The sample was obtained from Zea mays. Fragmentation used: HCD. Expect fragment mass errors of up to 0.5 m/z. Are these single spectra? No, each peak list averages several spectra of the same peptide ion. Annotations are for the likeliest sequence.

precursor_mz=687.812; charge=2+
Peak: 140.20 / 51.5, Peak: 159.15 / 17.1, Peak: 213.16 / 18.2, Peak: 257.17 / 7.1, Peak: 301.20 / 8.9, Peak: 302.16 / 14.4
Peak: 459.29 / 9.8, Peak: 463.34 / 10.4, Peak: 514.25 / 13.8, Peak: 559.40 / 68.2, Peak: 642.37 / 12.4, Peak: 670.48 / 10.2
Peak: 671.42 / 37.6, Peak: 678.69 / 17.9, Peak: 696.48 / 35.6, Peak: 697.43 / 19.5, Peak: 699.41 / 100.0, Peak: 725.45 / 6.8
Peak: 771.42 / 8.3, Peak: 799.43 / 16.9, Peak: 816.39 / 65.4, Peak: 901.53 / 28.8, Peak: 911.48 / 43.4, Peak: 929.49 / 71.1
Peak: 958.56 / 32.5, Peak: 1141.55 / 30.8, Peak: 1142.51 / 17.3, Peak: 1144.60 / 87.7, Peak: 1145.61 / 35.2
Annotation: 559.40 y5 | 696.48 y6 +H | 958.56 y8 +DF | 1144.60 y10 +GE | 816.39 b7 | 929.49 b8 +L | 1141.55 b10 +PD | 213.16 b2-H2O | 514.25 b5-H2O | 911.48 b8-H2O | 901.53 a8 | 678.69 precursor-H2O++ | 697.43 y6 13C | 1142.51 b10 13C | 1145.61 y10 13C
Proposed sequence: TEGEDFHLPDSK
Estimated confidence: 0.99
Monoisotopic mass: 1373.6099 Da
Explained intensity: 65%